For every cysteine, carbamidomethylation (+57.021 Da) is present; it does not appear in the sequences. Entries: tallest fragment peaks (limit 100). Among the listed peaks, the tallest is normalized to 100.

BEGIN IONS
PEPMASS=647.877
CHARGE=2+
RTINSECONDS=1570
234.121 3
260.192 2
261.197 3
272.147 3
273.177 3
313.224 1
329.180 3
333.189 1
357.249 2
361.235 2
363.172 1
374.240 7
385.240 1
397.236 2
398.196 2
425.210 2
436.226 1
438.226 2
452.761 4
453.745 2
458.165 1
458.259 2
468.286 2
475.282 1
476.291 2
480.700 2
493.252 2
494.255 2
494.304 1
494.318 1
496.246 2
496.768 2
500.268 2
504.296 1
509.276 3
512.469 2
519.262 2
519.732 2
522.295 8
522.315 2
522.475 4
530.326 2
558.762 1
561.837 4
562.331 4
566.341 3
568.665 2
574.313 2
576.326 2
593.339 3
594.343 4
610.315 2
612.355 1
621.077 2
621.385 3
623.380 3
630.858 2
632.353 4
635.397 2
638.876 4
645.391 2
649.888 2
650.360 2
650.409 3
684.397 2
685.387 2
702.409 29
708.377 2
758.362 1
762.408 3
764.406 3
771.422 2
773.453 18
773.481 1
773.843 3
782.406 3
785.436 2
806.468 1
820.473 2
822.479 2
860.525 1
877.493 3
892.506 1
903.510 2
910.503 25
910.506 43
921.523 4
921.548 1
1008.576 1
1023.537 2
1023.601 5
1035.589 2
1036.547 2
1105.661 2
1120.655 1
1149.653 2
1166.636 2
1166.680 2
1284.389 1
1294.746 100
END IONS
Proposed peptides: {"ATVLHAGGITNLK": "almost certain"}
Mods: none; Molecular formula: C57H99N17O17; Backbone bonds with an ion: 10 of 12; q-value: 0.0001; Source protein: D-mannonate dehydratase CC0532 (CC_0532, Q9AAR4); Location: 285-297; Taxon: Caulobacter vibrioides; Order taken from the database: G8-I9, L12-K13
What each peak is:
260.192: y2
329.180: internal ITN
357.249: a4
374.240: y3
385.240: b4
458.259: y4-NH3
475.282: y4
494.304: a5
504.296: b5-H2O
509.276: b11-H2O^2
522.295: b5
561.837: y11^2
593.339: b6
612.355: y12^2
632.353: b7-H2O
638.876: parent-H2O^2
645.391: y6
650.360: b7
684.397: y7-H2O
685.387: y7-NH3
702.409: y7
773.453: y8
820.473: b9
892.506: y9-H2O
903.510: b10-H2O
910.506: y9
921.523: b10
1023.601: y10
1294.746: parent

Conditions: Sample species: Caulobacter vibrioides NA1000. Sample conditions: strain: NA1000; medium: PYE. Enzymatic digestion was performed using trypsin. MS/MS acquired on timsTOF Pro.